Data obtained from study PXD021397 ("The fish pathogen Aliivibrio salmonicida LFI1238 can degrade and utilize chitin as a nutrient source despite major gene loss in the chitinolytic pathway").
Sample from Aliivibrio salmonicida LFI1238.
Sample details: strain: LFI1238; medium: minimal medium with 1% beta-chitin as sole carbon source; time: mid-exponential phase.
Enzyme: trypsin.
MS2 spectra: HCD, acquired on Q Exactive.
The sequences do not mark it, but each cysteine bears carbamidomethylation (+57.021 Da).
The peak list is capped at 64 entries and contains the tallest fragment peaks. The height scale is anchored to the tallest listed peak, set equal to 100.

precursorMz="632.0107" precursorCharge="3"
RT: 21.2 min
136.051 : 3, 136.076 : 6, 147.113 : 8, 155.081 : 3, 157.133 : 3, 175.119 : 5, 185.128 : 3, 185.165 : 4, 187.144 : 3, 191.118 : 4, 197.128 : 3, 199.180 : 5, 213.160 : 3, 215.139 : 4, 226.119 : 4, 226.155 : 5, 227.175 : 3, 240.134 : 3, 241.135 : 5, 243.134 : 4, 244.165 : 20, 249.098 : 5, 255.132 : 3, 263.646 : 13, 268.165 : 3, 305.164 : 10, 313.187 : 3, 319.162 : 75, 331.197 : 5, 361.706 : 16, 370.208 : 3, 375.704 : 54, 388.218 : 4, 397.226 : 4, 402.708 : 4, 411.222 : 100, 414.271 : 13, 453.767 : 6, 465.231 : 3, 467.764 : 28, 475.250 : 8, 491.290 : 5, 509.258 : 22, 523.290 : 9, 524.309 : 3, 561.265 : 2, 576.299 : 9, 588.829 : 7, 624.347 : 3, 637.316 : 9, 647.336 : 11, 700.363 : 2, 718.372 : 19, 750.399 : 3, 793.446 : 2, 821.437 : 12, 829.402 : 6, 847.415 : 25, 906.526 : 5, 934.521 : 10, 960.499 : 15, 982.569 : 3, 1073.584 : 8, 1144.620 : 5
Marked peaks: 147.113: y1 +K | 244.165: y2 +P | 331.197: y3 +S | 388.218: y4 +G | 475.250: y5 +S | 576.299: y6 +T | 647.336: y7 +A | 718.372: y8 +A | 847.415: y9 +E | 960.499: y10 +I | 1073.584: y11 +L | 1144.620: y12 +A | 509.258: b4 | 255.132: b4^2+ | 637.316: b5 +Q | 319.162: b5^2+ | 750.399: b6 +L | 375.704: b6^2+ | 821.437: b7 +A | 411.222: b7^2+ | 934.521: b8 +L | 467.764: b8^2+ | 524.309: b9^2+ +I | 588.829: b10^2+ +E | 624.347: b11^2+ +A | 226.155: y2-H2O | 313.187: y3-H2O | 370.208: y4-H2O | 700.363: y8-H2O | 829.402: y9-H2O | 402.708: b7-NH3^2+ | 793.446: a7 | 906.526: a8 | 157.133: internal LA-CO | 185.128: internal LA | 199.180: internal LI-CO | 215.139: internal IE-CO | 227.175: internal LI | 243.134: internal IE
Shortlist:
  RNTHQLALIEAATSGSPK 99%
Mods: none
Calculated monoisotopic mass: 1893.0068 Da
Intensity explained: 79%
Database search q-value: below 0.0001
Protein: Dihydroorotase (pyrC, B6ER91)
Location: 223-240
Observed mass: 1893.010 Da
Residues the ladder does not order: R1-H4